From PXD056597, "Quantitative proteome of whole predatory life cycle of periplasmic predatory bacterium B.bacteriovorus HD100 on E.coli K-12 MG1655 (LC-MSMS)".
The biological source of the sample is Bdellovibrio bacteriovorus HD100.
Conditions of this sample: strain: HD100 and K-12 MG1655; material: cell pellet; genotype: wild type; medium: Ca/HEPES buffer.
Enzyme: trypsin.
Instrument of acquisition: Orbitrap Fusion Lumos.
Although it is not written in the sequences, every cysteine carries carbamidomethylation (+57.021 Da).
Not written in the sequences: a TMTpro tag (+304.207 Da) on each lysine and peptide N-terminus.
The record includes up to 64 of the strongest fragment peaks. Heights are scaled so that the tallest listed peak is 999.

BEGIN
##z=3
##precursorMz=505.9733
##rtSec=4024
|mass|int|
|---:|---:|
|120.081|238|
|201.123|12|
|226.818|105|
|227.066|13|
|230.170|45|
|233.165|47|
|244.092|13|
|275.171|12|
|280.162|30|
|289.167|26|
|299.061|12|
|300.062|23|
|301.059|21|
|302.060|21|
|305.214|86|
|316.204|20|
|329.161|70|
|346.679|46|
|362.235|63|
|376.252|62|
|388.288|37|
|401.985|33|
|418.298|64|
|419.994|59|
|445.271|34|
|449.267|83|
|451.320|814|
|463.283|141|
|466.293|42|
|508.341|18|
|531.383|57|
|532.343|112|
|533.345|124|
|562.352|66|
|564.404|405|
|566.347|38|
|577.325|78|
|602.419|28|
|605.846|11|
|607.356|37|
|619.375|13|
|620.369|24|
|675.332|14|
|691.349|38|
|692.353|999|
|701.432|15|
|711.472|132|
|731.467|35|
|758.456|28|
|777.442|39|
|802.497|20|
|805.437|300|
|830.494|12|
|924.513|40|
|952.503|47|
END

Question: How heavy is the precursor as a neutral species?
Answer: 1514.898 Da, from (m/z − 1.00728) × 3.

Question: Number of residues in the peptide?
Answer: Number of residues: 8.

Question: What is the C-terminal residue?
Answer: Lysine [K].

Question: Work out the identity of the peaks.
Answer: 451.320 -> y1; 564.404 -> y2; 711.472 -> y3; 362.235 -> b1; 449.267 -> b2; 577.325 -> b3; 692.353 -> b4; 805.437 -> b5; 952.503 -> b6; 675.332 -> b4-NH3; 777.442 -> a5; 924.513 -> a6; 758.456 -> p(2+); 244.092 -> internal QD; 120.081 -> imm(F); 305.214 -> intact tag

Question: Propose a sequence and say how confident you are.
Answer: GSQDLFIK
Chance of being right: 0.99
Other possibilities: none